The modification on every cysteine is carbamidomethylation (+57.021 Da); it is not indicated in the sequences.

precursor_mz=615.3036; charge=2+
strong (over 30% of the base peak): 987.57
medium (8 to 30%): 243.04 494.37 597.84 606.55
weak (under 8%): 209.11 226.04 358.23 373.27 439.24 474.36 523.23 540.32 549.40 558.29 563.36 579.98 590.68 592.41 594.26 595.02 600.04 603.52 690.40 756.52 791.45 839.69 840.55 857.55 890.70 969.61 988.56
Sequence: NQPVTSETPEK (prob. 99%)
Molecular formula: C51H84N14O21; Theoretical neutral mass: 1228.5935 Da; Error: -0.7 ppm; Explained intensity: 79%; Backbone bonds with an ion: 6 of 10; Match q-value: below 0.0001; Protein's organism: Staphylococcus aureus; Order not shown by the fragments: N1-Q2, P3-V4, P9-K11
Marked peaks:
226.04 b2-NH3
243.04 b2
373.27 y3
474.36 y4
494.37 y9(2+)
540.32 b5
603.52 y5
606.55 prec-H2O(2+)
690.40 y6
791.45 y7
857.55 b8
987.57 y9
988.56 y9+i

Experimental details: This one is from Staphylococcus aureus subsp. aureus str. Newman. Conditions of this sample: strain: Newman; material: cells; medium: chemically defined medium without methionine; treatment: methionine addition after methionine deprivation; dose: 10 mM methionine; time: 240 min after methionine addition; method: Orbitrap Elite, label-free. Proteolytic enzyme: trypsin. The fragments were produced by CID. Low-resolution MS/MS; allow 0.5 m/z on fragment masses.